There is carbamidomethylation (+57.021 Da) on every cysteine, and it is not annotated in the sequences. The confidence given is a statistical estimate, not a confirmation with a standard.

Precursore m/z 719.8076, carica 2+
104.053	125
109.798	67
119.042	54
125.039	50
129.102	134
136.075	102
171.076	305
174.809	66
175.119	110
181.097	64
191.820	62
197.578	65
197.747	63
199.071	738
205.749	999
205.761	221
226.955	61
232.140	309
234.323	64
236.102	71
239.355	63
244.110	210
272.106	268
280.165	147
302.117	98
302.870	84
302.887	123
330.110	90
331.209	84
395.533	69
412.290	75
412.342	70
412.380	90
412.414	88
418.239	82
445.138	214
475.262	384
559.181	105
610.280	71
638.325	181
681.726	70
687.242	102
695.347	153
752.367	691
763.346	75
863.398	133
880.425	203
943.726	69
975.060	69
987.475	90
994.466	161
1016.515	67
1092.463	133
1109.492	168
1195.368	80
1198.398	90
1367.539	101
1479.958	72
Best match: [Delta:H(2)C(2)]-DGMDNQGGYGSVGR (confidence 0.90)
Modified residues: an acetaldehyde adduct on the N-terminus
Calculated monoisotopic mass: 1437.5943 Da
Cleavages seen: 12 of 13
Source protein: Heterogeneous nuclear ribonucleoprotein H3 (Hnrnph3, D3Z3N4)
Position in protein: 288-301
Measured neutral mass: 1437.601 Da
Fragment assignments:
ion	m/z
b_2	199.07
y_8	752.37
y_5	475.26
y_2	232.14
a_2	171.08
b_4	445.14
y_9	880.43
y_6	638.33
y_11	1109.49
y_10	994.47
y_7	695.35
y_9-NH3	863.40
y_11-NH3	1092.46
immonium M	104.05
y_1	175.12
b_5	559.18
immonium Y	136.08
b_6	687.24
a_3	302.12
b_3	330.11
y_3	331.21
y_4	418.24

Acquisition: Origin (species): Mus musculus. Sample details: treatment: IgG control pull-down. The peptides result from digestion with trypsin. Fragmentation was carried out by HCD, with Q Exactive as the instrument.